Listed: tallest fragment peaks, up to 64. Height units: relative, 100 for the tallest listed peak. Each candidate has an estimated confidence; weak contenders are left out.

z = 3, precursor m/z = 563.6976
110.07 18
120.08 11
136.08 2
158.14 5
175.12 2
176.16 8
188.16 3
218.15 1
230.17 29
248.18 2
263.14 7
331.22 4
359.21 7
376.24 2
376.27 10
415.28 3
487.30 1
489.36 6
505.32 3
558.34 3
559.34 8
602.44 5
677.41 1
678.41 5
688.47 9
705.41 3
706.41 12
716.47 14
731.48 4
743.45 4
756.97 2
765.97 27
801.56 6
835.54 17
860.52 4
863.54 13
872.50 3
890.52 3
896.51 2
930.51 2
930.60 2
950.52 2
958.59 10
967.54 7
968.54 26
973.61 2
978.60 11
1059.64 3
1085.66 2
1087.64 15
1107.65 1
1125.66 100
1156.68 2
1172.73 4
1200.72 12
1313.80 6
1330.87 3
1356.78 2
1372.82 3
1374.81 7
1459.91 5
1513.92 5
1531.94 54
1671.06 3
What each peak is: [(376.27, "y1 +K[+229.1629]"), (489.36, "y2 +L"), (602.44, "y3 +L"), (731.48, "y4 +E"), (860.52, "y5 +E"), (973.61, "y6 +I"), (487.30, "y6^2+"), (1330.87, "y7 +K[+229.1629]"), (359.21, "b1 +[+229.1629]-E"), (716.47, "b2 +K[+229.1629]"), (415.28, "b3^2+ +I"), (958.59, "b4 +E"), (1087.64, "b5 +E"), (1200.72, "b6 +L"), (1313.80, "b7 +L"), (331.22, "a1"), (688.47, "a2"), (801.56, "a3"), (930.60, "a4"), (1059.64, "a5"), (1172.73, "a6"), (230.17, "cleaved tag")]
Top hit: [+229.1629]-EK[+229.1629]IEELLK[+229.1629], secure, 99%
Modifications: a TMT 6/10/11-plex tag on the N-terminus, a TMT 6/10/11-plex tag on K2 and a TMT 6/10/11-plex tag on K8
Molecular formula: C69[13C]12H140N13[15N]3O21
Calculated mass: 1688.0693 Da
Precursor error: +1.0 ppm
Bonds covered: 7 of 7
Precursor neutral mass: 1688.071 Da
Order not fixed by the main ion series: none

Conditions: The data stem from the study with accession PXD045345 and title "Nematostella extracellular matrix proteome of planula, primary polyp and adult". Organism: Nematostella vectensis. Protease used: trypsin. Spectrometer: Q Exactive.